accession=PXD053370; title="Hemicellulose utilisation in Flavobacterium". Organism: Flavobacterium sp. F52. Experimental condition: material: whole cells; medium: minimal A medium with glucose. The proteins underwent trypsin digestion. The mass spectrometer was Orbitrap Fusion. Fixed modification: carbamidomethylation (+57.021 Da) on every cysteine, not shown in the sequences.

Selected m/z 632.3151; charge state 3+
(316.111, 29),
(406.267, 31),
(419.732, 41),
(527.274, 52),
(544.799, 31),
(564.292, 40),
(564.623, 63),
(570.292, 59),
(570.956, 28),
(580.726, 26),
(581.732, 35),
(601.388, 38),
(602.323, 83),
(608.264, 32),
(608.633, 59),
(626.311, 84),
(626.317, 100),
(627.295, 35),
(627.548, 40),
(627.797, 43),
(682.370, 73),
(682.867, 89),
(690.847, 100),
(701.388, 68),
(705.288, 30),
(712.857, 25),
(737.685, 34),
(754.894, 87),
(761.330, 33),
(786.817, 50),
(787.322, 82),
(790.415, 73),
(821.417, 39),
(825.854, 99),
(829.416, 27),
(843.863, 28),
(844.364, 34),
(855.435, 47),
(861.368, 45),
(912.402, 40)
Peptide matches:
1. ADEAKEYGMIDEVLRR: probable
Chemical formula: C80H131N23O28S
Calculated monoisotopic mass: 1893.9255 Da
Bond coverage: 7 of 15
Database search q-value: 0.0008
Measured neutral mass: 1893.923 Da
Peak labels:
316.111  b3
527.274  y13³⁺
544.799  y9²⁺
570.292  y14³⁺
608.633  y15³⁺
626.311  p-H2O³⁺
626.317  y10²⁺
690.847  y11²⁺
754.894  y12²⁺
790.415  y13²⁺